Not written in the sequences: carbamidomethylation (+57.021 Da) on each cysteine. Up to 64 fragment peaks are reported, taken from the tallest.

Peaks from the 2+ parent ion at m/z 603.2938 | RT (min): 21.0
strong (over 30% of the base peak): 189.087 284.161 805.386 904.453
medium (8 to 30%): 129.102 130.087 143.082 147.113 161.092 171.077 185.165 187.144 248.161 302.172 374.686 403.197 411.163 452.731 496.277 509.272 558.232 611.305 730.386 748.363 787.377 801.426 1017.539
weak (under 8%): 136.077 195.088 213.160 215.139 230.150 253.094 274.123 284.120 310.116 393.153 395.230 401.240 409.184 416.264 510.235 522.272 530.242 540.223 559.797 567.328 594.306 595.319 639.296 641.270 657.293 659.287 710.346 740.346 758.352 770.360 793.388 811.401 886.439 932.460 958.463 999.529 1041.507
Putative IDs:
1. AAMMAAQDVAAR - 70%
Observed mass: 1204.573 Da
Identified fragments: 416.26 -> y4; 730.39 -> y7; 801.43 -> y8; 932.46 -> y9; 143.08 -> b2; 274.12 -> b3; 657.29 -> b7-H2O

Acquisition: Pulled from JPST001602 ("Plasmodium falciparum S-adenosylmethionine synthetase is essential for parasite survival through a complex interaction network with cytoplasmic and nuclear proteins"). Biotin labelling (50 µM); streptavidin bead enrichment; SP3 tryptic digestion; nanoLC on HSS-T3 C18 with a 40-min gradient; Orbitrap Exploris 480 positive-mode DDA Top10; label-free quantification in MaxQuant; three technical replicates. The sample: organism: Plasmodium falciparum; strain: NF54; extract: streptavidin pull-down of biotinylated proteins; method: nanoLC-MS/MS Orbitrap Exploris 480 DDA positive mode. The digest was prepared with trypsin. How were the ions fragmented? By HCD.